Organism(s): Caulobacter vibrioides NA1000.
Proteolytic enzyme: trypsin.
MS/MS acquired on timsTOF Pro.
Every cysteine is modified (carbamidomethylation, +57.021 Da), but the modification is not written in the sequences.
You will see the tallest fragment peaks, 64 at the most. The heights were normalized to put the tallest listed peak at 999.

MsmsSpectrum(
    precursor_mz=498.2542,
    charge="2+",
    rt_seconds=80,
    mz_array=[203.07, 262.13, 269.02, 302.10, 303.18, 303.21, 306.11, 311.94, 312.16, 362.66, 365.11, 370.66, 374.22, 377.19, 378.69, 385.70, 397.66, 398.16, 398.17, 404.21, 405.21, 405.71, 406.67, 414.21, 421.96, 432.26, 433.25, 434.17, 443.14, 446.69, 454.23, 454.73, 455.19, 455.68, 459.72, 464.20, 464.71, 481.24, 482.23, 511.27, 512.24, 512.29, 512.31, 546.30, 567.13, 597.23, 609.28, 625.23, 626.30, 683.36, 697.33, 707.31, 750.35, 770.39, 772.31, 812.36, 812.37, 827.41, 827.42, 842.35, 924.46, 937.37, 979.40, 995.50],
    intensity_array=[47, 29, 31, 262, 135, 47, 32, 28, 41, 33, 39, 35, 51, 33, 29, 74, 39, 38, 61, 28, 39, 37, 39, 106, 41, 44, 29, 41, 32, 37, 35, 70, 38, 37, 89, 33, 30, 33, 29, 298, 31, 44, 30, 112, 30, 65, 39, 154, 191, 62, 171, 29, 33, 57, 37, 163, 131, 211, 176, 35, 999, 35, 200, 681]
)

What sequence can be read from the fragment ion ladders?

With a charge of 2+, the precursor at m/z 498.2542 amounts to 994.494 Da as a neutral molecule.

The y-ion series, read from the C-terminus, with a start of 19.018 (water plus a proton):
y2 303.21: +284.19 = maybe K + R; order not shown
y3 432.26: +129.05 = E
y4 546.30: +114.04 = N
y5 683.36: +137.06 = H
y6 770.39: +87.03 = S
y7 827.41: +57.02 = G
y8 924.46: +97.05 = P
MH+ minus the last y ion: 71.04 = A

Reading, N- to C-terminus: APGSHNE<284.19> (unresolved stretches are given as masses).

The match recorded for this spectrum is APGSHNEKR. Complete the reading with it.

284.19 Da is KR, whose residues add up to 284.196.
Total: 994.494 Da calculated, 994.494 Da from the precursor.

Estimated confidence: very strong
Ions assigned: 303.21 (y2), 377.19 (y6-NH3++), 385.70 (y6++), 405.21 (y7-H2O++), 414.21 (y7++), 432.26 (y3), 454.23 (y8-NH3++), 546.30 (y4), 683.36 (y5), 770.39 (y6), 827.41 (y7), 924.46 (y8), 995.50 (prec)